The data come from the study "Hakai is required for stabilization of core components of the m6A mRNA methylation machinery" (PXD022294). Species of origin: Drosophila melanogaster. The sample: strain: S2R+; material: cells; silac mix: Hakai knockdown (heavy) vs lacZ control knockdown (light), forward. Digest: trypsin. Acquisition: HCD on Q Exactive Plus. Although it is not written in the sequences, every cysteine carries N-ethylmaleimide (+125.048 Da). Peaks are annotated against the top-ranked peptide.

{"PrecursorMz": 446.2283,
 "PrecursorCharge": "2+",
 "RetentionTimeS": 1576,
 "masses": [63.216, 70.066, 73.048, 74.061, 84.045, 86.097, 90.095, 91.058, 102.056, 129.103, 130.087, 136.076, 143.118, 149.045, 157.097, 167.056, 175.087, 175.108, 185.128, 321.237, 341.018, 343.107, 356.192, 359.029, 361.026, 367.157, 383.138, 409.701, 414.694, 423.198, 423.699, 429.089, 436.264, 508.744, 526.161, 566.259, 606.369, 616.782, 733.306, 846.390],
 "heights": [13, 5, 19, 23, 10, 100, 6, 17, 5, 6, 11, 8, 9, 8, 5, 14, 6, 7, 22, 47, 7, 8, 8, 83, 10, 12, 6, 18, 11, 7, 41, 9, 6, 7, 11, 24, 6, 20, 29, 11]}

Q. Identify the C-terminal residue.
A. R = arginine.

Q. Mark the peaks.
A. y1 +R[Label:13C(6)15N(4)] 185.128, y2 +K[Label:13C(6)15N(2)] 321.237, y3 +D 436.264, y5 +GI 606.369, b3 +CGG 343.107, Imm-L/I 86.097

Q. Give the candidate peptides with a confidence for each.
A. CGGIDK[Label:13C(6)15N(2)]R[Label:13C(6)15N(4)]
Confidence in the match: 0.99

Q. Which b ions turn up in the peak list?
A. b3.